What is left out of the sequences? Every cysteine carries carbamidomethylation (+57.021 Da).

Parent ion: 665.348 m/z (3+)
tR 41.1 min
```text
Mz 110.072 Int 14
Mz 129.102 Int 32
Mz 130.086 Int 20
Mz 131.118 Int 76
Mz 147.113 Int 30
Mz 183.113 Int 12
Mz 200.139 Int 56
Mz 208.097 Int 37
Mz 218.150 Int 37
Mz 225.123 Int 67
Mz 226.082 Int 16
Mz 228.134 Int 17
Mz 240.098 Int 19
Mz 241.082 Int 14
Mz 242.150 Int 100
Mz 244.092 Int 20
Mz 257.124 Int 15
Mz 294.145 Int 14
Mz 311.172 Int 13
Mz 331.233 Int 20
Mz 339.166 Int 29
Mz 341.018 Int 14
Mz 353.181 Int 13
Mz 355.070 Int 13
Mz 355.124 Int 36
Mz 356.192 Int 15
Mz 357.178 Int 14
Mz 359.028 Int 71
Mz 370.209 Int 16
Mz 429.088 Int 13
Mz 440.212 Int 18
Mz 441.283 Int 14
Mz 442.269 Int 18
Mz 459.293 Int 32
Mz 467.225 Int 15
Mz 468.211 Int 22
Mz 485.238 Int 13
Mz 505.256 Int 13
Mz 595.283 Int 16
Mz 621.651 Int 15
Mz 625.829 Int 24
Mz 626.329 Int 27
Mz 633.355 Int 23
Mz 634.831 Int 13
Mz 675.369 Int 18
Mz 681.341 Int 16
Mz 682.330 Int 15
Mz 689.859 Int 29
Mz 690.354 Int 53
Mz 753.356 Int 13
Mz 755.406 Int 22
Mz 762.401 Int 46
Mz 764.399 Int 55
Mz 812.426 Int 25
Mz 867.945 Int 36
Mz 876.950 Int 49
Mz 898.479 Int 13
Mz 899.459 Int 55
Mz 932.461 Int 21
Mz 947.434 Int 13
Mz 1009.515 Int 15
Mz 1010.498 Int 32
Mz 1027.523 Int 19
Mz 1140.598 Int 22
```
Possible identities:
1. LQENLQQLQHSTN[Deamidated]QLAK | 98%
PTMs: deamidation on N13; Formula: C84H140N26O30; Monoisotopic mass: 1993.0229 Da; Bonds covered: 13 of 16; Source protein: Syntaxin-12 (STX12, Q86Y82); Location: 59-75; Species: Homo sapiens
Labelled peaks:
```text
Mz 110.072 Int 14 "immonium H"
Mz 129.102 Int 32 "y1-H2O+"
Mz 130.086 Int 20 "y1-NH3+"
Mz 131.118 Int 76 "unknown"
Mz 147.113 Int 30 "y1+"
Mz 183.113 Int 12 "unknown"
Mz 200.139 Int 56 "y2-H2O+"
Mz 208.097 Int 37 "unknown"
Mz 218.150 Int 37 "y2+"
Mz 225.123 Int 67 "b2-NH3+"
Mz 226.082 Int 16 "internal EN-H2O"
Mz 228.134 Int 17 "internal NL"
Mz 240.098 Int 19 "unknown"
Mz 241.082 Int 14 "unknown"
Mz 242.150 Int 100 "b2+"
Mz 244.092 Int 20 "internal EN"
Mz 257.124 Int 15 "internal QQ"
Mz 294.145 Int 14 "unknown"
Mz 311.172 Int 13 "unknown"
Mz 331.233 Int 20 "y3+"
Mz 339.166 Int 29 "internal ENL-H2O"
Mz 341.018 Int 14 "unknown"
Mz 353.181 Int 13 "b3-H2O+"
Mz 355.070 Int 13 "unknown"
Mz 355.124 Int 36 "unknown"
Mz 356.192 Int 15 "internal NLQ"
Mz 357.178 Int 14 "internal ENL"
Mz 359.028 Int 71 "unknown"
Mz 370.209 Int 16 "internal LQQ"
Mz 429.088 Int 13 "unknown"
Mz 440.212 Int 18 "unknown"
Mz 441.283 Int 14 "y4-H2O+"
Mz 442.269 Int 18 "y4-NH3+"
Mz 459.293 Int 32 "y4+"
Mz 467.225 Int 15 "b4-H2O+"
Mz 468.211 Int 22 "b4-NH3+"
Mz 485.238 Int 13 "b4+"
Mz 505.256 Int 13 "y9-H2O++"
Mz 595.283 Int 16 "unknown"
Mz 621.651 Int 15 "unknown"
Mz 625.829 Int 24 "y11-H2O++"
Mz 626.329 Int 27 "y11-NH3++"
Mz 633.355 Int 23 "unknown"
Mz 634.831 Int 13 "y11++"
Mz 675.369 Int 18 "y6+"
Mz 681.341 Int 16 "unknown"
Mz 682.330 Int 15 "unknown"
Mz 689.859 Int 29 "y12-H2O++"
Mz 690.354 Int 53 "y12-NH3++"
Mz 753.356 Int 13 "unknown"
Mz 755.406 Int 22 "y13++"
Mz 762.401 Int 46 "y7+"
Mz 764.399 Int 55 "unknown"
Mz 812.426 Int 25 "y14++"
Mz 867.945 Int 36 "y15-H2O++"
Mz 876.950 Int 49 "y15++"
Mz 898.479 Int 13 "unknown"
Mz 899.459 Int 55 "y8+"
Mz 932.461 Int 21 "y16-NH3++"
Mz 947.434 Int 13 "unknown"
Mz 1009.515 Int 15 "y9-H2O+"
Mz 1010.498 Int 32 "y9-NH3+"
Mz 1027.523 Int 19 "y9+"
Mz 1140.598 Int 22 "y10+"
```

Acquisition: The sample comes from Homo sapiens. The peptides result from digestion with trypsin. Precursors were fragmented using HCD.